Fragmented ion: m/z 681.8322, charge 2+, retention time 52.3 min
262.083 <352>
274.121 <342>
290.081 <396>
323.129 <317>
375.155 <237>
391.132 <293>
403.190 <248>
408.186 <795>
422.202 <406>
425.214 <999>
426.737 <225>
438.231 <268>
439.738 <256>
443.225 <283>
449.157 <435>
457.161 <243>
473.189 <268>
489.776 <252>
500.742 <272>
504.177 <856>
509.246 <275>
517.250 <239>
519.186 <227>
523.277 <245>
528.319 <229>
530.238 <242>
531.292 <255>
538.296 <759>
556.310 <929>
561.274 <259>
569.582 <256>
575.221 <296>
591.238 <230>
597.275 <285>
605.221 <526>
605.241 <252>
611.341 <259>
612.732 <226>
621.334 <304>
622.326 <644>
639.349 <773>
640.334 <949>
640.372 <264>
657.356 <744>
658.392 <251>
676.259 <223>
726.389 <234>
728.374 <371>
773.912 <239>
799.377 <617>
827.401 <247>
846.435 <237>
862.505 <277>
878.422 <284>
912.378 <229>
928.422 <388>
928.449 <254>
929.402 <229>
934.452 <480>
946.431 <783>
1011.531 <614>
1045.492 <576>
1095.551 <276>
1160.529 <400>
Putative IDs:
1. QVQSLTC(cam)EVDAL (0.99)
Elemental formula: C56H95N15O22S
Theoretical neutral mass: 1361.6497 Da
Backbone bonds with an ion: 6 of 11
Protein: Vimentin (VIM, P08670)
Taxon: Homo sapiens
Order not shown by the fragments: Q1-S4, C7-E8, A11-L12
Annotated peaks: 425.214: b4-H2O, 640.334: b6-NH3, 556.310: b5, 504.177: internal-C(cam)EVD, 946.431: b8, 639.349: b6-H2O, 538.296: b5-H2O, 657.356: b6, 799.377: b7-H2O, 1045.492: b9, 1160.529: b10, 928.422: b8-H2O, 391.132: internal-TC(cam)E, 443.225: b4, 929.402: b8-NH3

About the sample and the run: The origin of the sample is Homo sapiens. Experimental condition: strain: FreeStyle 293-F; material: cells; treatment: vehicle (DMSO); time: 10 min. Cleaved with trypsin.